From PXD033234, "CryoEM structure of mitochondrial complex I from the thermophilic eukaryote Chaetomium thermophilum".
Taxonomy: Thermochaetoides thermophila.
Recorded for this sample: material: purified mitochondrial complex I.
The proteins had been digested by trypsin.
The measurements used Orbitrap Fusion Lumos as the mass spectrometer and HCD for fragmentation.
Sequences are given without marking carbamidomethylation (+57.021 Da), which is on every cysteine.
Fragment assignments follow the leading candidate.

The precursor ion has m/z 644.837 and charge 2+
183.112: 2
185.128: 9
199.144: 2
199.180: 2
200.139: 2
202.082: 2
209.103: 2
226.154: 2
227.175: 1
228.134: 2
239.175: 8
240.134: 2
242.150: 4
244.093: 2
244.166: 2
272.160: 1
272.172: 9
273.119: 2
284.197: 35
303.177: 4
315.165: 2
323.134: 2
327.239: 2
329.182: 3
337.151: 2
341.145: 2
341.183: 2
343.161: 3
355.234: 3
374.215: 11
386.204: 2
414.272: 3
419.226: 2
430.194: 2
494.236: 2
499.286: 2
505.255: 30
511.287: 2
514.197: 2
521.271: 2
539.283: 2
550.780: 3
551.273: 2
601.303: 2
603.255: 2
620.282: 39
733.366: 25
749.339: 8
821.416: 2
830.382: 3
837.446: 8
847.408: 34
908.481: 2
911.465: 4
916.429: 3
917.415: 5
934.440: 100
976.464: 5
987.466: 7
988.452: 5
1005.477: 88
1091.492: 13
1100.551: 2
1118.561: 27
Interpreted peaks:
| m/z | ion |
|---|---|
| 303.177 | y2+ +QR |
| 374.215 | y3+ +A |
| 505.255 | y4+ +M |
| 620.282 | y5+ +D |
| 733.366 | y6+ +L |
| 847.408 | y7+ +N |
| 934.440 | y8+ +S |
| 1005.477 | y9+ +A |
| 1118.561 | y10+ +L |
| 284.197 | b3+ +GIL |
| 355.234 | b4+ +A |
| 603.255 | y5-NH3+ |
| 830.382 | y7-NH3+ |
| 916.429 | y8-H2O+ |
| 917.415 | y8-NH3+ |
| 987.466 | y9-H2O+ |
| 988.452 | y9-NH3+ |
| 494.236 | y9-H2O++ |
| 1100.551 | y10-H2O+ |
| 550.780 | y10-H2O++ |
| 551.273 | y10-NH3++ |
| 539.283 | b6-NH3+ |
| 327.239 | a4+ |
| 185.128 | int LA |
| 199.180 | int IL-CO |
| 200.139 | int NL-CO |
| 202.082 | int SN |
| 227.175 | int IL |
| 228.134 | int NL |
| 272.160 | int LAS |
| 273.119 | int ASN |
| 315.165 | int SNL |
| 343.161 | int NLD |
| 386.204 | int LASN |
| 430.194 | int SNLD |
Match: GILASNLDMAQR (99%)
Cleavages seen: 9 of 11; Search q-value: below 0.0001; Protein match: MOZ protein represents a chromatin-associated acetyltransferase (CTHT_0027070, G0S6W1); Protein positions: 258-269; Taxon: Chaetomium thermophilum; Order not shown by the fragments: G1-I2, Q11-R12